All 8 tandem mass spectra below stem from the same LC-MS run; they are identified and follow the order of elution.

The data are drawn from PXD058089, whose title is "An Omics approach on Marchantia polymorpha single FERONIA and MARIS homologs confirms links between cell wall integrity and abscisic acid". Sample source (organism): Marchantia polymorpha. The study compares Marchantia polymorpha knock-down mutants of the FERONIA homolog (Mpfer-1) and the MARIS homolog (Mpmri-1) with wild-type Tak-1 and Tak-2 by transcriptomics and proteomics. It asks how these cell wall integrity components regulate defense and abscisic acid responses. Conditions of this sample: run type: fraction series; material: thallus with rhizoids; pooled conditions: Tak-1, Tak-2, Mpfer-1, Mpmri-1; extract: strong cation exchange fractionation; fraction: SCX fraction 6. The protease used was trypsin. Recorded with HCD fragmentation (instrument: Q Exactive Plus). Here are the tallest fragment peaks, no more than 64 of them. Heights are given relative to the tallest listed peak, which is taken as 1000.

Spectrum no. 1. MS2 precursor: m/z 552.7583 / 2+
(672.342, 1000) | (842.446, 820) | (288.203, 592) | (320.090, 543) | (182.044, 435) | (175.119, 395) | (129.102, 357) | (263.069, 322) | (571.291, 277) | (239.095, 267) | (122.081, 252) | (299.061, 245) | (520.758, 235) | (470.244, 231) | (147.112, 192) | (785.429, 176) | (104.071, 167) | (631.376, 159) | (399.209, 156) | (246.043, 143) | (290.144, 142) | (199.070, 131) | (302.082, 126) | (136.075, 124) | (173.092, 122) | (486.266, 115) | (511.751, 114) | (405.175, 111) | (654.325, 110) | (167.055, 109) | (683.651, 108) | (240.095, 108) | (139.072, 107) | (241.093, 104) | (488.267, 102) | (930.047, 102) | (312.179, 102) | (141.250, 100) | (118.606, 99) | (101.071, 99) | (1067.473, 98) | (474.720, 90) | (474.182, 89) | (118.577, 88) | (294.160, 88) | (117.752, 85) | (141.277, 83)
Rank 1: DM[Oxidation]GLTTASHR (0.99)
What each peak is:
TA internal 173.092
y1 175.119
b2-CH4SO 199.070
b2 263.069
b3-H2O 302.082
y2 312.179
b3 320.090
y3 399.209
y4 470.244
prec-CH4SO++ 520.758
y5 571.291
y6-H2O 654.325
y6 672.342
y7 785.429
y8 842.446

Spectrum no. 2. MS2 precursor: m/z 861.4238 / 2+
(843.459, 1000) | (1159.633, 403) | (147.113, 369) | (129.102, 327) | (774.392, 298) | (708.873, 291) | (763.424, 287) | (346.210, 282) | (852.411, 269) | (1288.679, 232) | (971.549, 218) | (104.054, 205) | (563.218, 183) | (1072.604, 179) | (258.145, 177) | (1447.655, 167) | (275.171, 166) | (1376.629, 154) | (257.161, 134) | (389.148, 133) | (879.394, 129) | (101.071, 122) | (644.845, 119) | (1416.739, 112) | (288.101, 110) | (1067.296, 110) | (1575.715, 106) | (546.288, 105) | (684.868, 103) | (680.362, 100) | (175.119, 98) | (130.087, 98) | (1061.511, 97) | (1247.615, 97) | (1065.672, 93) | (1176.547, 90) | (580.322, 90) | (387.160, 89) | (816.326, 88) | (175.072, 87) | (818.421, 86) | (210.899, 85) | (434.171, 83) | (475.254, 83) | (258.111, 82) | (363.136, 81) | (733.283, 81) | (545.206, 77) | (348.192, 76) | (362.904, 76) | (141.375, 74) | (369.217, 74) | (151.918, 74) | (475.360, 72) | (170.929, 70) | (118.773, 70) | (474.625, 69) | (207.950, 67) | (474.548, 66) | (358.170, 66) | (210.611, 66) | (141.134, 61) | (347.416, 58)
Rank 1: SSMGAESTKPTVAEAQK (0.99)
What each peak is:
Q immonium 101.071
M immonium 104.054
y1-H2O 129.102
y1-NH3 130.087
y1 147.113
b2 175.072
y2-H2O 257.161
GAE internal 258.111
y2-NH3 258.145
y2 275.171
b3-H2O 288.101
y3 346.210
b4 363.136
PTVA internal 369.217
MGAE internal 389.148
b5 434.171
y4 475.254
b6-H2O 545.206
y5 546.288
b6 563.218
y11++ 580.322
y12++ 644.845
y13++ 680.362
y14++ 708.873
b8-H2O 733.283
y15++ 774.392
y8 843.459
prec-H2O++ 852.411
b9 879.394
y9 971.549
y10 1072.604
y11 1159.633
b12 1176.547
b13 1247.615
y12 1288.679
b14 1376.629
y14 1416.739
b15 1447.655
b16 1575.715

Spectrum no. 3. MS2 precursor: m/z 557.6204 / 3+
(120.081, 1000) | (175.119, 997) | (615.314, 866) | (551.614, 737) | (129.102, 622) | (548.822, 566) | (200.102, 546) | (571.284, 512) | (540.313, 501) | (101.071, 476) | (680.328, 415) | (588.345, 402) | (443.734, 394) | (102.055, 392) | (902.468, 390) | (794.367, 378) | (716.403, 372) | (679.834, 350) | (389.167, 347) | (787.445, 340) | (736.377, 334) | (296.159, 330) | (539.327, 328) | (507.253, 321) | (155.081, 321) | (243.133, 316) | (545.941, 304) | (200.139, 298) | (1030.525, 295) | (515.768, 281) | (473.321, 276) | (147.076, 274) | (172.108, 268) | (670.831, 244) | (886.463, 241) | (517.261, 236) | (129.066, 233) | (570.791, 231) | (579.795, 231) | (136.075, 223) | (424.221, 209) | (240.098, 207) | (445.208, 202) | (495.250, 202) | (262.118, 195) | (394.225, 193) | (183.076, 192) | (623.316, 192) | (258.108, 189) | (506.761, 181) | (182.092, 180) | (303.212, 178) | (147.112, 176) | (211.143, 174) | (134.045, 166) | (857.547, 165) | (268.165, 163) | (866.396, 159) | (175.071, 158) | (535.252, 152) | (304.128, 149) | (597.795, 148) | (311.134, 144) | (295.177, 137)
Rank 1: QALEAQQDAQDAVKR (0.99)
What each peak is:
a1 101.071
E immonium 102.055
a2 172.108
y1 175.119
b2-H2O 182.092
b2-NH3 183.076
b2 200.102
LE internal 243.133
b3-H2O 295.177
b3-NH3 296.159
y2 303.212
y7++ 394.225
b4-H2O 424.221
y4 473.321
b5-H2O 495.250
y9-H2O++ 506.761
y9-NH3++ 507.253
y9++ 515.768
prec-H2O+++ 551.614
y10-H2O++ 570.791
y10-NH3++ 571.284
y10++ 579.795
y5 588.345
y11++ 615.314
b6-H2O 623.316
y12-H2O++ 670.831
y12++ 679.834
y6 716.403
y13++ 736.377
y7 787.445
b8-H2O 866.396
y8 902.468
y9 1030.525

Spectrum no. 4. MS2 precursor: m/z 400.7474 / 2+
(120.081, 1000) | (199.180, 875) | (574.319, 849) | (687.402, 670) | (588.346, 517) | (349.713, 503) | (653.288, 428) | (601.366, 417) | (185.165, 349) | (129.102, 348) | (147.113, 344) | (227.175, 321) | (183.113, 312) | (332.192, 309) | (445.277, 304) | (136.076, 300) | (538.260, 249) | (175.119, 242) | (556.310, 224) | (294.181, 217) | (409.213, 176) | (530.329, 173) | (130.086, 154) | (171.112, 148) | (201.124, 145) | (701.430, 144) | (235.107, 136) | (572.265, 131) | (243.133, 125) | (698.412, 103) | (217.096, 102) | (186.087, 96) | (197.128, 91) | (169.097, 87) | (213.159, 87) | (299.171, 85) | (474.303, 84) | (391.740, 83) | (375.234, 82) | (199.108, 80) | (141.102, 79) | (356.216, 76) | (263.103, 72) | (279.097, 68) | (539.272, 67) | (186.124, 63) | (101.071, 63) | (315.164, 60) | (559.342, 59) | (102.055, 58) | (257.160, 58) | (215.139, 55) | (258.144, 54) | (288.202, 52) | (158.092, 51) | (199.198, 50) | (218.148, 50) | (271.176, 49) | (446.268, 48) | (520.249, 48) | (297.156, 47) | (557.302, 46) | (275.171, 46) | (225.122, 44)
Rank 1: ILELGQK (0.99)
What each peak is:
Q immonium 101.071
E immonium 102.055
y1-H2O 129.102
y1-NH3 130.086
y1 147.113
a2 199.180
b2 227.175
y2-H2O 257.160
y2-NH3 258.144
y2 275.171
LGQ internal 299.171
y3-NH3 315.164
y3 332.192
b3 356.216
prec-H2O++ 391.740
y4 445.277
y5-H2O 556.310
y5 574.319
y6 687.402

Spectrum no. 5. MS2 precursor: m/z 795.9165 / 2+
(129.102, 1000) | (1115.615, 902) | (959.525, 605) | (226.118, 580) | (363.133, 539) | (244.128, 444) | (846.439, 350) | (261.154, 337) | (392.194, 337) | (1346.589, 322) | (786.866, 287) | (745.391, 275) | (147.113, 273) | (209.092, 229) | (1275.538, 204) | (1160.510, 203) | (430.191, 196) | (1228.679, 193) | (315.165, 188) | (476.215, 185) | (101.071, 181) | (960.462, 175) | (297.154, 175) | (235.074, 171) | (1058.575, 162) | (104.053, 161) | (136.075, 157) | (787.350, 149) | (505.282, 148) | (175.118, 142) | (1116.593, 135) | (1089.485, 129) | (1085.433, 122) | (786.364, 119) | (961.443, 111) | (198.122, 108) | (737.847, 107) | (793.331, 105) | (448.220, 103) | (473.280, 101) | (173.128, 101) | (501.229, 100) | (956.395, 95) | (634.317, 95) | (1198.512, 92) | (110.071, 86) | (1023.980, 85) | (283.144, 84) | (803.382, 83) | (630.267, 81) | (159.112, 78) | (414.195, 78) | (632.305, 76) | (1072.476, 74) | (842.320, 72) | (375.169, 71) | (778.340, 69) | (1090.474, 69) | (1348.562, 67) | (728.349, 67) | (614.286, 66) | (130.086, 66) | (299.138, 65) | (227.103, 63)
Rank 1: M[Oxidation]SQIGVLTGSQGQIR (0.99)
What each peak is:
Q immonium 101.071
M immonium 104.053
y1 175.118
b2 235.074
b3 363.133
a4 448.220
y4 473.280
b4 476.215
b6 632.305
b7 745.391
b8 846.439
y9 959.525
y11 1115.615
Another precursor seems to contribute: DKADAEYYEIMNK, charge 2, m/z 795.36; its peaks: y1 147.113, b2 244.128, y2 261.154, b3 315.165, y3 392.194, b4 430.191, b5 501.229, y4 505.282, b6 630.267, y5 634.317, b7 793.331, b8 956.395, b9 1085.433, y8 1089.485, y11 1346.589

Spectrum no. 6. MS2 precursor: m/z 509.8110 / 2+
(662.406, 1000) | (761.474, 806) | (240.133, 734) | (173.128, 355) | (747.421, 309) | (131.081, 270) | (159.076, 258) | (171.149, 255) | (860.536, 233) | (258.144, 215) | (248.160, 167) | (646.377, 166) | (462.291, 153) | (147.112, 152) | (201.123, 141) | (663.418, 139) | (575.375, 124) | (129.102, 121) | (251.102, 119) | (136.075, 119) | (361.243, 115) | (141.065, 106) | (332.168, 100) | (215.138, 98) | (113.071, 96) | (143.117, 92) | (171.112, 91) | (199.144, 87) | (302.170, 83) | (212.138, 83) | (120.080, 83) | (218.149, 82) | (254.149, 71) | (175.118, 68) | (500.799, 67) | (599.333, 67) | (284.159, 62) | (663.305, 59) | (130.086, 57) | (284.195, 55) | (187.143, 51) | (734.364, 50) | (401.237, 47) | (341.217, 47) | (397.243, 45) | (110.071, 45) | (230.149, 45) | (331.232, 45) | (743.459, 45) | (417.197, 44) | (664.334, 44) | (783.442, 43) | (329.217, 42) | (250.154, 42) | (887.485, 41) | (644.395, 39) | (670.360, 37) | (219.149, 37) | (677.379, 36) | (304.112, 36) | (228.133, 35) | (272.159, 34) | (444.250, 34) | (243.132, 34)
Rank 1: GTVVSLTLTK (0.99)
What each peak is:
y1-H2O 129.102
y1-NH3 130.086
a2 131.081
b2-H2O 141.065
y1 147.112
b2 159.076
VV-CO internal 171.149
TV-CO internal 173.128
LT-CO internal 187.143
VV internal 199.144
TV internal 201.123
LT internal 215.138
a3 230.149
b3-H2O 240.133
y2 248.160
b3 258.144
SLT-H2O internal 284.159
SLT internal 302.170
y3 361.243
VSLT internal 401.237
y4 462.291
prec-H2O++ 500.799
y5 575.375
y6-H2O 644.395
y6 662.406
y7-H2O 743.459
y7 761.474
y8 860.536

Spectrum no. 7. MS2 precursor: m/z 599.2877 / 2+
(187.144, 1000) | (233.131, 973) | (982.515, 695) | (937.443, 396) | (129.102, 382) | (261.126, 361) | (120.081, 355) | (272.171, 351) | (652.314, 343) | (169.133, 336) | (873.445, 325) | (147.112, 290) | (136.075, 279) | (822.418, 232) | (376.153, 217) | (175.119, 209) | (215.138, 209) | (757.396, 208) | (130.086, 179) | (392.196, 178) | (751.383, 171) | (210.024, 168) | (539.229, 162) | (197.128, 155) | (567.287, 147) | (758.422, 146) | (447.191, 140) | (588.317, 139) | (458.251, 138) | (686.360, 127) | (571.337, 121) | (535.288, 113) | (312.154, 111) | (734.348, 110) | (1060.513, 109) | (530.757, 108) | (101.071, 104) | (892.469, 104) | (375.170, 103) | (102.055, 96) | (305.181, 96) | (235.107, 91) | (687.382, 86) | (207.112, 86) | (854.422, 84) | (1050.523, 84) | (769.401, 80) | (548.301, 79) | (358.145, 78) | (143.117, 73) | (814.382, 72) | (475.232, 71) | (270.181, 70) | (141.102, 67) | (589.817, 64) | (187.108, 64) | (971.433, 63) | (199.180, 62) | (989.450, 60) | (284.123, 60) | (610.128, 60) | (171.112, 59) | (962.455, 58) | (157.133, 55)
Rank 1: M[Oxidation]LDAVLM[Oxidation]NMK (0.98)
What each peak is:
y1-H2O 129.102
y1-NH3 130.086
y1 147.112
b2-CH4SO 197.128
a2 233.131
b2 261.126
b3-CH4SO 312.154
b3-H2O 358.145
y3-NH3 375.170
b3 376.153
y3 392.196
b4 447.191
y4-CH4SO 475.232
y4 539.229
prec-CH4SO++ 567.287
y5-CH4SO 588.317
y5 652.314
y6-CH4SO 687.382
y6-NH3 734.348
y6 751.383
y7-CH4SO 758.422
y7 822.418
y8-CH4SO 873.445
y8 937.443
y9 1050.523

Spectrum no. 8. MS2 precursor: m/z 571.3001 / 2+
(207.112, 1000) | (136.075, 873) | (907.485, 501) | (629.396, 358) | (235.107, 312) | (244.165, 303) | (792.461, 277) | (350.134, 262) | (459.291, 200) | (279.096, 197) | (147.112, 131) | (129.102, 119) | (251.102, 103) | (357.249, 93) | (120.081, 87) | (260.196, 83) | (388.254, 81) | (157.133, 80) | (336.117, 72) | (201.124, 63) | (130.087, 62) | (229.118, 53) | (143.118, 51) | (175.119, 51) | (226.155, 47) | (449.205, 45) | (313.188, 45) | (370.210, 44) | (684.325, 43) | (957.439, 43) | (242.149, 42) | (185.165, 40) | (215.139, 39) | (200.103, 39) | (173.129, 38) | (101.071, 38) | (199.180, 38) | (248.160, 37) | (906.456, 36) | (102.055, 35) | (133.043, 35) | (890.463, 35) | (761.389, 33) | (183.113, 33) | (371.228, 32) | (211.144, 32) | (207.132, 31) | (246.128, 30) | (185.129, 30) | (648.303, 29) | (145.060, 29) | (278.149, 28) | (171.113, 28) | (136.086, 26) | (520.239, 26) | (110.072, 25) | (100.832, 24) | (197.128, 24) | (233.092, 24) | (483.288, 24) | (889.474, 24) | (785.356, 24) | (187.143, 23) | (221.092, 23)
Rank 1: AYDYGIAQLK (0.99)
What each peak is:
Q immonium 101.071
y1-H2O 129.102
y1-NH3 130.087
Y immonium 136.075
GI-CO internal 143.118
y1 147.112
IA-CO internal 157.133
GI internal 171.113
IA internal 185.129
AQ internal 200.103
a2 207.112
YG internal 221.092
b2 235.107
QL internal 242.149
YD-CO internal 251.102
y2 260.196
YD internal 279.096
IAQ internal 313.188
DYG internal 336.117
b3 350.134
GIAQ internal 370.210
y3-NH3 371.228
y3 388.254
DYGI internal 449.205
y4 459.291
y6 629.396
y7 792.461
y8-H2O 889.474
y8-NH3 890.463
y8 907.485